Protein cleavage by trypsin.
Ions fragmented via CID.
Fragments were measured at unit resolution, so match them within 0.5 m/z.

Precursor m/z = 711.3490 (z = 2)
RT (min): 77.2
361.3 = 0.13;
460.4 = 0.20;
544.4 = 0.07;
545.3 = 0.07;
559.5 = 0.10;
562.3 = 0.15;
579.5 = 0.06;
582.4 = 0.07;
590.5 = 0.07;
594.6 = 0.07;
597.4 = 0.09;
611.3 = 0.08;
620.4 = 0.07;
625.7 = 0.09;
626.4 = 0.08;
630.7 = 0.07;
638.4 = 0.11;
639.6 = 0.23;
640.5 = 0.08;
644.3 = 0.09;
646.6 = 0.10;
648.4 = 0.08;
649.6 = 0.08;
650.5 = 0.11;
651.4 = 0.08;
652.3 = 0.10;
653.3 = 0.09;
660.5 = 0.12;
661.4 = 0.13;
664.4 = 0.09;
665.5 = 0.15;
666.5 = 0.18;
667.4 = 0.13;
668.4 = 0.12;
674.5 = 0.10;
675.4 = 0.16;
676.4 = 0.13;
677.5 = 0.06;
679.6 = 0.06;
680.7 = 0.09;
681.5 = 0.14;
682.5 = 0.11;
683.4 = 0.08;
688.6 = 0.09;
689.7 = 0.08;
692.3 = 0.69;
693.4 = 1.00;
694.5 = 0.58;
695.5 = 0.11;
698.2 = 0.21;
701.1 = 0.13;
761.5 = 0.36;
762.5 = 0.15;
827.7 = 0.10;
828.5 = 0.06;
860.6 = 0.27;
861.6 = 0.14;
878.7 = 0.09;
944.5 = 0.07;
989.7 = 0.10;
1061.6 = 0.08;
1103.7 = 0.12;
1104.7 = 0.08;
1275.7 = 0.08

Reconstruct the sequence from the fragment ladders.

A precursor at m/z 711.3490 with charge 2+ means a neutral mass of 1420.683 Da.

The y series goes from the C-terminus, and its starting value is water plus a proton (19.018):
y(n) 361.3: +342.3 = a gap that may be R + W (this step gives no order)
y(n) 460.4: +99.1 = V
y(n) 559.5: +99.1 = V
y(n) 660.5: +101.0 = T
y(n) 761.5: +101.0 = T
y(n) 860.6: +99.1 = V
y(n) 989.7: +129.1 = E
y(n) 1103.7: +114.0 = N
Subtracting the last y ion from MH+: 318.0 = an unread stretch

Take a proton (1.007) as the start and read the b series from the N-terminus:
b(n) 562.3: +561.3 = an unread stretch
b(n) 661.4: +99.1 = V
b(n) 1061.6: +400.2 = an unread stretch
b(n) 1275.7: +214.1 = a gap that may be D + V, or L/I + T (this step gives no order)
Mass difference, last b ion to MH+ minus H2O: 128.0 = K/Q

Partial sequence: [gap 318.0]NEVTTVV[gap 214.1](K/Q).

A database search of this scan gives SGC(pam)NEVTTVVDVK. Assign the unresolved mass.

318.0: SGC(pam), 318.100 by calculation
214.1: DV, 214.095 by calculation
The whole peptide comes to 1420.687 Da, against 1420.683 measured.

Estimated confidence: 0.90
Interpreted peaks:
361.3	y3
460.4	y4
544.4	b5-H2O
559.5	y5
562.3	b5
639.6	y11^2
644.3	b6-NH3
660.5	y6
661.4	b6
761.5	y7
762.5	y7 isotope
860.6	y8
861.6	y8 isotope
944.5	b9-H2O
989.7	y9
1061.6	b10
1103.7	y10
1104.7	y10 isotope
1275.7	b12